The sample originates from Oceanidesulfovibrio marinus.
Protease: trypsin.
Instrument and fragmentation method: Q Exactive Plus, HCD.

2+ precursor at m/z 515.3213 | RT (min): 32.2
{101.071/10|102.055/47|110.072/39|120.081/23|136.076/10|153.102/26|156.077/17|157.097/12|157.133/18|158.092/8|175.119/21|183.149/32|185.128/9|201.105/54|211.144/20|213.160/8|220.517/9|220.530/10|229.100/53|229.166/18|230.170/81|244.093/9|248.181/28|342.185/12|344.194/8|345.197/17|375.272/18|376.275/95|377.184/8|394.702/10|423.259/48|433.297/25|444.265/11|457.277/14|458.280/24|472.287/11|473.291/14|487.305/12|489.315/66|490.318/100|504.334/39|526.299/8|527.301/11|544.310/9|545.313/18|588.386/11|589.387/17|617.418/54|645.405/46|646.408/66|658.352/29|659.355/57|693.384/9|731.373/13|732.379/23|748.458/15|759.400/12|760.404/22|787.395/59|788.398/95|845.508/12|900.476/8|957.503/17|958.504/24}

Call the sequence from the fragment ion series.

Neutral precursor mass: 1028.628 Da, from m/z 515.3213 at charge 2+.

y ions: C-terminus first, starting mass water plus a proton (19.018):
y1 376.275: +357.257 = K(+229.16)
y2 504.334: +128.059 = Q
y3 617.418: +113.084 = L/I
y4 748.458: +131.040 = M
y5 845.508: +97.050 = P
Final y -> MH+: 184.13 = a gap that fits A + L/I (order open)

That gives <184.13>PMLQK(tmt); these steps do not settle the rest. L is written for L/I.

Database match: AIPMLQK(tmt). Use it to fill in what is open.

AI weighs 184.121, for the gap of 184.13.
Calculated mass 1028.626 Da; observed 1028.628 Da.

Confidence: 99%
Fragment ions: 376.275 y(1) | 504.334 y(2) | 617.418 y(3) | 748.458 y(4) | 845.508 y(5) | 423.259 y(5)^2 | 185.128 b(2) | 487.305 y(2)-NH3 | 157.133 a(2) | 101.071 Q immonium | 230.170 tag ion